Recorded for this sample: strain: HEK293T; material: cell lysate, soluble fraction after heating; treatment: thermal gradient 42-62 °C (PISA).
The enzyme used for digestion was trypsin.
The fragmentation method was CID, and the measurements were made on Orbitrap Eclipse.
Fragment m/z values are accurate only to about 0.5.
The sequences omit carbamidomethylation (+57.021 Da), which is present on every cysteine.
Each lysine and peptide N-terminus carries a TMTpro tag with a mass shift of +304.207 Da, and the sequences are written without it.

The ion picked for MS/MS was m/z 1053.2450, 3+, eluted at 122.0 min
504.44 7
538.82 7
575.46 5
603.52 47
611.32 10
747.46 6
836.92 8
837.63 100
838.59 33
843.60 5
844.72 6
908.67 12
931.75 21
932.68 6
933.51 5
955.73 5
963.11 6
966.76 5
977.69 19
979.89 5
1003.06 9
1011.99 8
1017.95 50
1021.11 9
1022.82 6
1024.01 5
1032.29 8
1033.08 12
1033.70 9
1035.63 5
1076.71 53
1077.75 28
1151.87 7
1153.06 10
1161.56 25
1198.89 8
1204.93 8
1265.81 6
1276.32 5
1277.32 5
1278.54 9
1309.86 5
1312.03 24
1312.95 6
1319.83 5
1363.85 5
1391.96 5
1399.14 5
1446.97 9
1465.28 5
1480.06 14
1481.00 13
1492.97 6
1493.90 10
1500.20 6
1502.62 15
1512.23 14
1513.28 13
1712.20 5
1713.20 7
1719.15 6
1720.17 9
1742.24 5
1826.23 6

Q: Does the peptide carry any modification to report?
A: Negative.

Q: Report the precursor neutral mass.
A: 3156.713 Da, obtained as 3 × (m/z − 1.00728).

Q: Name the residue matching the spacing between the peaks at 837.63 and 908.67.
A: Gap: 71.04 | Match: alanine (A) | Residue mass: 71.04

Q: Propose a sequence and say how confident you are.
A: AQVPGSSPGLLSLSLNQQPAAPECK (prob. 99%)

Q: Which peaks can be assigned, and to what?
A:
y4+	837.63
y7+	1076.71
b3+	603.52
y4+ 13C	838.59
y7+ 13C	1077.75
b21++	1161.56
b11+	1312.03
b7+	931.75
b17++	977.69
y5+	908.67
y2+	611.32
y22++	1278.54
y10+	1446.97
y8+	1204.93
b10+	1198.89
b2+	504.44
b15+ 13C	1713.20
b7+ 13C	932.68
b11+ 13C	1312.95
b6+	844.72
b16+	1826.23
y24++	1391.96
b15+	1712.20
a3+	575.46

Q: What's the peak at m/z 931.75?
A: The m/z 931.75 peak is b7+, meaning the first 7 residues (AQVPGSS), charge 1+.

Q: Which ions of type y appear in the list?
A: y2, y4, y5, y7, y8, y10, y22 and y24.

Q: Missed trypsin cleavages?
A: There are none.